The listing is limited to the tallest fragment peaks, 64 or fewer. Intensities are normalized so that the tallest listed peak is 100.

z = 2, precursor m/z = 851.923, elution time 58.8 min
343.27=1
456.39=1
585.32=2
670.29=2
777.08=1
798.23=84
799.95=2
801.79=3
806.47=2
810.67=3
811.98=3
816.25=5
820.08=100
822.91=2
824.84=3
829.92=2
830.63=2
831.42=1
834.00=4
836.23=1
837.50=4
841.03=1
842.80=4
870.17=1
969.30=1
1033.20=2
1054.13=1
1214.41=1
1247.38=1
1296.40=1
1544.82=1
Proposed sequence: [+229.1629]-LIEM[+15.9949]TAEYAC[+57.0215]TR [fairly high, 90%]
Formula: C69[13C]4H120N17[15N]O24S2
Calculated mass: 1701.8269 Da
Share of listed intensity explained: 4%
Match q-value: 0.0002
From protein: Complex I assembly factor ACAD9, mitochondrial (ACAD9, Q9H845)
Protein positions: 318-329
Measured neutral mass: 1701.831 Da
Residues whose order the peaks leave open: L1-E7, Y8-R12
Peaks accounted for: 670.29 y5; 816.25 b5-NH3; 842.80 p-H2O++

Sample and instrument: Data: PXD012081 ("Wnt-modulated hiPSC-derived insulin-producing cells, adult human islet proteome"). Biological source: Homo sapiens. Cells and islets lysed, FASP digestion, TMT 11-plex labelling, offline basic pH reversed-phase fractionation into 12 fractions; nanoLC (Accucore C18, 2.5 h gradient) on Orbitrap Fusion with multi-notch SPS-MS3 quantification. The sample: run type: fraction series; material: hiPSC-derived pancreatic endocrine cells and adult pancreatic islets (mixed in TMT pool); extract: basic pH reversed-phase peptide fraction. Proteins were digested with trypsin. The mass spectrometer used was Orbitrap Fusion, with CID as the fragmentation method. Fragments were measured at unit resolution, so match them within 0.5 m/z.